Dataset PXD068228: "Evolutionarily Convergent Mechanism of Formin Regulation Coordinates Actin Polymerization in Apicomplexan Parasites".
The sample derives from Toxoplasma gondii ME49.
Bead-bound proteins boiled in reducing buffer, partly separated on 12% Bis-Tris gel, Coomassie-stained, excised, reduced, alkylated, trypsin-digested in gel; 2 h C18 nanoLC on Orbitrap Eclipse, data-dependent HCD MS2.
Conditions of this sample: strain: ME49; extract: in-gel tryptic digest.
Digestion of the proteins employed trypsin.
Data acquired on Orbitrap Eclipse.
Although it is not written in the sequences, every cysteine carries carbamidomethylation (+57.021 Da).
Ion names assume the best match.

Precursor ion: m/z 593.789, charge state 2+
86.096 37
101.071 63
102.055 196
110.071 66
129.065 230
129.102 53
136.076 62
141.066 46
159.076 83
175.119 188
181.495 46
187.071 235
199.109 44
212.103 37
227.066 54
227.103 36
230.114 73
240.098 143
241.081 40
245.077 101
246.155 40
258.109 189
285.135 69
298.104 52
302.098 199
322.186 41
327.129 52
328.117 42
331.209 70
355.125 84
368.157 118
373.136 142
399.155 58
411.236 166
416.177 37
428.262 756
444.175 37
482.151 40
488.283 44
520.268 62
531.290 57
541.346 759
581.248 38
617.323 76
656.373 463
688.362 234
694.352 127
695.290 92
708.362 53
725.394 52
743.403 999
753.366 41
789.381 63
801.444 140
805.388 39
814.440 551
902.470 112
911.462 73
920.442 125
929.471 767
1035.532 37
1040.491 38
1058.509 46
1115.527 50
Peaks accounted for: y1 at 175.12, y3 at 331.21, y4 at 428.26, y5 at 541.35, y6 at 656.37, y7 at 743.40, y8 at 814.44, y9 at 929.47, y10 at 1058.51, y11 at 1115.53, b2 at 129.07, b3 at 258.11, b4 at 373.14, b5 at 444.18, y4-NH3 at 411.24, y7-H2O at 725.39, y9-H2O at 911.46, y10-H2O at 1040.49, b3-H2O at 240.10, b4-H2O at 355.13, a2 at 101.07, a3 at 230.11, a5 at 416.18, int. AS-H2O at 141.07, int. AS at 159.08, int. GE at 187.07, int. ED-H2O at 227.07, int. ED at 245.08, int. GED at 302.10, Imm-L/I at 86.10, Imm-E at 102.06
Top hit: AGEDASDLPGVR (near certain, 99%)
Modified residues: none
Formula: C48H79N15O20
Theoretical neutral mass: 1185.5626 Da
Backbone bonds with an ion: 10 of 11
Taxon: Toxoplasma gondii
Order not fixed by the main ion series: G10-V11